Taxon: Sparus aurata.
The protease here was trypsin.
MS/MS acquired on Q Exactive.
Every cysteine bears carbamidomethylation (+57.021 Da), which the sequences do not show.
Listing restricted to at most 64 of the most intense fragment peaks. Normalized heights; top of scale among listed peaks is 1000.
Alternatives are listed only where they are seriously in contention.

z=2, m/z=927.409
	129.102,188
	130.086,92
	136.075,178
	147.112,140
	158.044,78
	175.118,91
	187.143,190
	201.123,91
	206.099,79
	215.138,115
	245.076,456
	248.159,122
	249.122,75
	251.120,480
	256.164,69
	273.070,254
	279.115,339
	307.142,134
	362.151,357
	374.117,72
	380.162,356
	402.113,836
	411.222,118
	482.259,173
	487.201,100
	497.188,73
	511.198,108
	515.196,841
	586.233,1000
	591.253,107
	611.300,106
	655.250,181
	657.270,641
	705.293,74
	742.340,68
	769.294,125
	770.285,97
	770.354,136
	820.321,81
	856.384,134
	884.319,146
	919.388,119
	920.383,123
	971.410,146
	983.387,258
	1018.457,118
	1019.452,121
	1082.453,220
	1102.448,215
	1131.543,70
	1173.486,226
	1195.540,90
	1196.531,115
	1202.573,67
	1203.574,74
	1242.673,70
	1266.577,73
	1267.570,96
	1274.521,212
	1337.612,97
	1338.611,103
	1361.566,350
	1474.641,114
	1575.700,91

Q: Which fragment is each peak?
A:
- 129.10: y1-18
- 130.09: y1-17
- 136.08: immonium Y
- 147.11: y1
- 248.16: y2
- 251.12: a2
- 279.12: b2
- 362.15: b3-18
- 380.16: b3
- 411.22: y3
- 482.26: y4
- 611.30: y5
- 742.34: y6
- 856.38: y7
- 971.41: y8
- 1102.45: y9
- 1173.49: y10
- 1361.57: y12
- 1474.64: y13
- 1575.70: y14

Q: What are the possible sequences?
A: MFTLSTAMDNMEAYTK
Certainty: confident, 99%